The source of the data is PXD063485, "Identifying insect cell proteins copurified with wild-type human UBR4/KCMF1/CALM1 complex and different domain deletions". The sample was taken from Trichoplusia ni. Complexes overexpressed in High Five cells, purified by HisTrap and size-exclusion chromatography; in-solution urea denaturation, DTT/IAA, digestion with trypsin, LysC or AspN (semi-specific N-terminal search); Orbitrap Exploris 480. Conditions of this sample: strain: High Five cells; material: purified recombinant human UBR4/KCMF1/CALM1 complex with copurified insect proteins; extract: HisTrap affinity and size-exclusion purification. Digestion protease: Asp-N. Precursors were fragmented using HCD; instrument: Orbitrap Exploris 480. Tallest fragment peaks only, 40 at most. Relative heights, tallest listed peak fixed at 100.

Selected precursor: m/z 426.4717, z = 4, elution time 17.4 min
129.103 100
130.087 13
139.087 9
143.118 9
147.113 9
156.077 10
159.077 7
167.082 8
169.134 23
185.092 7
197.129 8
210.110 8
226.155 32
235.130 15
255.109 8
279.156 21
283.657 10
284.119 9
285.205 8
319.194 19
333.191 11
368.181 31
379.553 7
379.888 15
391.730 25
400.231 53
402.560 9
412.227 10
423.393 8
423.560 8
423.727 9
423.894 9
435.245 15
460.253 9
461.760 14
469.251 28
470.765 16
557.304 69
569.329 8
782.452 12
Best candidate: DRKS[Phospho]PVASPKPNQAK (prob. 99%)
Modified residues: phosphorylation on S4 | Elemental formula: C69H120N23O25P | Explained intensity: 79% | Backbone bonds with an ion: 8 of 14 | From protein: Ankyrin repeat domain-containing protein 11 isoform X1 (LOC113494010, A0A7E5VHW3)
Peak labels:
- y1-H2O, 129.103
- y5, 557.304
- b3, 400.231
- internal-PK, 226.155
- b4-H3PO4, 469.251
- y7++, 391.730
- internal-PV-CO, 169.134
- y5++, 279.156
- y9++, 470.765
- b4-H3PO4++, 235.130
- y8++, 435.245
- y9-H2O++, 461.760
- y1-NH3, 130.087
- y7, 782.452
- b6-H3PO4++, 333.191
- b8-H3PO4++, 412.227
- b5-H3PO4++, 283.657
- b4++, 284.119
- y1, 147.113
- y4, 460.253
- internal-RK, 285.205
- internal-SP-H2O, 167.082
- internal-PV, 197.129
- b2-NH3, 255.109
- internal-SP, 185.092
- y11+++, 379.553
- internal-AS, 159.077